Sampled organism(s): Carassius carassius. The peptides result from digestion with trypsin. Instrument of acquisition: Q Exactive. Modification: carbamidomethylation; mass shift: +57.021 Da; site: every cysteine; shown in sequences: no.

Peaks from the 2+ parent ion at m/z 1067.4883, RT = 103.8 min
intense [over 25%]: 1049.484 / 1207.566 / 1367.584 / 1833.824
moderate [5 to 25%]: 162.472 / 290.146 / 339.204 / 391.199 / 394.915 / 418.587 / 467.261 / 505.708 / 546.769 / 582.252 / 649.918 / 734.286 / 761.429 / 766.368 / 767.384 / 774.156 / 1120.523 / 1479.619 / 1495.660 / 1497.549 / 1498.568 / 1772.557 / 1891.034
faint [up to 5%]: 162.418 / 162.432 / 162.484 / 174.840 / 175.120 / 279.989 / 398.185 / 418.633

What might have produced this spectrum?
GGWPLQQCSAPADLAYEDR, probability 0.99

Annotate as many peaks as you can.
1049.484 = y9; 1833.824 = y16; 1367.584 = y12; 1207.566 = y11; 766.368 = y6; 339.204 = int. PLQ; 1495.660 = y13; 1120.523 = y10; 767.384 = b7; 582.252 = y4; 467.261 = int. PLQQ; 290.146 = y2; 398.185 = b4; 175.120 = y1